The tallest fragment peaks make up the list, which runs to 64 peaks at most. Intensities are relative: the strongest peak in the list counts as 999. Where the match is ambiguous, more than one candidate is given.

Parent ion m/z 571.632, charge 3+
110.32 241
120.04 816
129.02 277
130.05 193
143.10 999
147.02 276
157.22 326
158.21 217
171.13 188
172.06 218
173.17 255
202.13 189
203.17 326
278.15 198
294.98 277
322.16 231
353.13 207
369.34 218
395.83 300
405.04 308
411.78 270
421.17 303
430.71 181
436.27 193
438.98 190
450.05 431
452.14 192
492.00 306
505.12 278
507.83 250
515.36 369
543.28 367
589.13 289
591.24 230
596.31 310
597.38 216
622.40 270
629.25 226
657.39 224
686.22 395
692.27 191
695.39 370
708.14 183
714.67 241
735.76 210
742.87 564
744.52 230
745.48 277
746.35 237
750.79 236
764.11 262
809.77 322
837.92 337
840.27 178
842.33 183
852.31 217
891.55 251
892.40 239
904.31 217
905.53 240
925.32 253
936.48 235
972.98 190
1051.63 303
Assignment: ELVGREMGVDVHFPK
Confidence in the match: 0.99
Modified residues: none
Molecular formula: C76H121N21O22S
Calculated mass: 1711.8716 Da
Bond coverage: 6 of 14
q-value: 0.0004
Protein's organism: Homo sapiens
Measured neutral mass: 1711.874 Da
Stretches of unproven order: E1-V3, G4-R5, V9-P14
Peak annotations: 147.02 -> y(1) | 421.17 -> y(7)^2 | 450.05 -> y(8)^2 | 515.36 -> y(9)^2 | 686.22 -> y(12)^2 | 278.15 -> b(5)^2 | 129.02 -> y(1)-18 | 735.76 -> b(13)^2 or y(13)^2 | 110.32 -> imm H | 120.04 -> imm F

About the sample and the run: The analysed material came from Homo sapiens. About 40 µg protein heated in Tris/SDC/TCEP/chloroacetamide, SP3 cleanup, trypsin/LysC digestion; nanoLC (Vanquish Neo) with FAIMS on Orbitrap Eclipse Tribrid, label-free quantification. Proteolysis was carried out with trypsin. Acquisition details: instrument Orbitrap Eclipse, fragmentation HCD. Expect fragment mass errors of up to 0.5 m/z.